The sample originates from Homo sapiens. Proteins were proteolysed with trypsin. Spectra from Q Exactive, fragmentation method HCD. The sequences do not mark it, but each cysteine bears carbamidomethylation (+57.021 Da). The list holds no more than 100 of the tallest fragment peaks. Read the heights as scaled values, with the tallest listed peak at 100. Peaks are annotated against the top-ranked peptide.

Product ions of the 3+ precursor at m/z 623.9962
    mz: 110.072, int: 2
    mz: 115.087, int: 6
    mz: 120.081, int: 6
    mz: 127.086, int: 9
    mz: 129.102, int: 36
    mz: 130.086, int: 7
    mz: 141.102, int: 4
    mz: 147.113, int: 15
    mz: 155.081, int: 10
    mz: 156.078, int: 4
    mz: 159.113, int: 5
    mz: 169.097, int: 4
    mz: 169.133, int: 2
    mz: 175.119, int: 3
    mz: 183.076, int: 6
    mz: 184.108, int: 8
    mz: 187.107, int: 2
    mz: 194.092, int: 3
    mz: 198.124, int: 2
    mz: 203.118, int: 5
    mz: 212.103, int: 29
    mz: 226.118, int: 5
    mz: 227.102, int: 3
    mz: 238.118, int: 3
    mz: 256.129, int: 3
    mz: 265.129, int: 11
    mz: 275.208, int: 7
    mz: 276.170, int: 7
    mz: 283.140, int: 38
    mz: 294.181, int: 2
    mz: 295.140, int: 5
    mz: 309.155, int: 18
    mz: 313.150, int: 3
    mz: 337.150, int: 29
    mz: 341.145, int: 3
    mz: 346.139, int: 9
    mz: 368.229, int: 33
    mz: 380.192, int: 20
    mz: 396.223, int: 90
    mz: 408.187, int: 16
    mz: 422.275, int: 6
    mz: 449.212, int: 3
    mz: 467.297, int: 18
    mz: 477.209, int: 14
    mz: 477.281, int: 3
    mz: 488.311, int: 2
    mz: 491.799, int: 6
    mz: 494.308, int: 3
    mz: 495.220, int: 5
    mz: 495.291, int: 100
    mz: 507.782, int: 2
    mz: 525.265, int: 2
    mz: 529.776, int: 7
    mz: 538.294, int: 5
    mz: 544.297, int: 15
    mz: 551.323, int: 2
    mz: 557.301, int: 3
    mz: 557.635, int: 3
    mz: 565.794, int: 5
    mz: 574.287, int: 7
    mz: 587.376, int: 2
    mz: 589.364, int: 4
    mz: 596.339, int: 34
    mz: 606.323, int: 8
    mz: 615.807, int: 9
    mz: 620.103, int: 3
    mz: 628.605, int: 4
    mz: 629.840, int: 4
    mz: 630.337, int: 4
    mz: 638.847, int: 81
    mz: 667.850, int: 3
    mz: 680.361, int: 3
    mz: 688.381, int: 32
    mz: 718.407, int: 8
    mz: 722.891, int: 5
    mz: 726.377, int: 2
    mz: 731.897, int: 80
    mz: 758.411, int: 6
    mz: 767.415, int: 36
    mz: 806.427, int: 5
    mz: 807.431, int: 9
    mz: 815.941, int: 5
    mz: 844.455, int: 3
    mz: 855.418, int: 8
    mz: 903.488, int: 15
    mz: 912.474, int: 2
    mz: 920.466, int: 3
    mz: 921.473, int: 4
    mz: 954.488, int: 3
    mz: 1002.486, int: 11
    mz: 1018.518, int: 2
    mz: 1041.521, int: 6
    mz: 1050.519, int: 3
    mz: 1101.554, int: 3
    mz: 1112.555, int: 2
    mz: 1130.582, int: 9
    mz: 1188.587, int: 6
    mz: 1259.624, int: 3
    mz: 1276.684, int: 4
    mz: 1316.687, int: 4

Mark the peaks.
y_10^2+ at 638.847, y_12^2+ at 731.897, y_13^2+ at 767.415, y_1-H2O at 129.102, y_11^2+ at 688.381, a_3 at 212.103, b_4 at 337.150, a_5 at 380.192, a_4 at 309.155, b_5 at 408.187, y_14^3+ at 544.297, y_1 at 147.113, b_6-H2O at 477.209, a_2 at 155.081, y_14-NH3^2+ at 807.431, y_1-NH3 at 130.086, y_2 at 275.208, b_2 at 183.076, F immonium at 120.081, y_3 at 422.275, y_13-H2O^2+ at 758.411, internal AGP at 226.118, y_14^2+ at 815.941, y_12-H2O^2+ at 722.891, b_6 at 495.220, y_10 at 1276.684, y_10-NH3^2+ at 630.337, y_10-H2O^2+ at 629.840, y_15^2+ at 844.455, internal GPAS at 313.150, internal PAS-H2O at 238.118, y_5 at 680.361, internal PAS at 256.129, y_4 at 551.323, y_8-NH3^2+ at 525.265, internal PLRTEE at 726.377

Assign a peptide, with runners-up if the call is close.
(-17.03)-QAGPASVPLRTEEEFKK
Match probability: 0.99
Competing matches: n/a